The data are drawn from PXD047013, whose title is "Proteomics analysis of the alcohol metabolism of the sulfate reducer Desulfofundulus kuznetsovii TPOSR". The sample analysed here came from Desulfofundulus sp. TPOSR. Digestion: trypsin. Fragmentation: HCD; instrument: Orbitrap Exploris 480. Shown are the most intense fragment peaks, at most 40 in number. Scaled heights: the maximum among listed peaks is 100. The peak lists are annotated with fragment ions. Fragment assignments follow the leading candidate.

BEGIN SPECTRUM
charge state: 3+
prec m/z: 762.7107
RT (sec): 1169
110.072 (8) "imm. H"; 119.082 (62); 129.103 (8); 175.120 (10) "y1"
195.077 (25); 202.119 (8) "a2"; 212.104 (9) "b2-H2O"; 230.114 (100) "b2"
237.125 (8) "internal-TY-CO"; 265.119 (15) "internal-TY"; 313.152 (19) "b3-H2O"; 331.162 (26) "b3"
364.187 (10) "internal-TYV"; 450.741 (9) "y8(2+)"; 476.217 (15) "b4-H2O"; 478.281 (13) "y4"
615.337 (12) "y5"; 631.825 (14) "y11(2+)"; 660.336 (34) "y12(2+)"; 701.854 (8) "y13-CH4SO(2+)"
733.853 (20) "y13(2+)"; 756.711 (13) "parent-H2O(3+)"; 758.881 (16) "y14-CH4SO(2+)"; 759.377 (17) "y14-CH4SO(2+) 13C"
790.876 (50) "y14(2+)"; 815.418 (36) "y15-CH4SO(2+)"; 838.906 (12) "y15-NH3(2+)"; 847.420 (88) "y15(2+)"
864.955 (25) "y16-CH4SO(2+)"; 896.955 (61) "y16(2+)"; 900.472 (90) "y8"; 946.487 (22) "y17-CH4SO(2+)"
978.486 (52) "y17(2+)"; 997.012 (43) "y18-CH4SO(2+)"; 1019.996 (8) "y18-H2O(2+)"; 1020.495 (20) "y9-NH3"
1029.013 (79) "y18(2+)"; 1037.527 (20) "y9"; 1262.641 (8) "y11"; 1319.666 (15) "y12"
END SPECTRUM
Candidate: TQTYVLNM[Oxidation]GPQHPSTHGVFR, probability 0.99
Calculated monoisotopic mass: 2285.1011 Da
Intensity explained: 91%
Bond coverage: 13 of 19
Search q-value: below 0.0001
Precursor neutral mass: 2285.110 Da
Order not fixed by the main ion series: T1-Q2, P10-Q11, P13-T15, G17-F19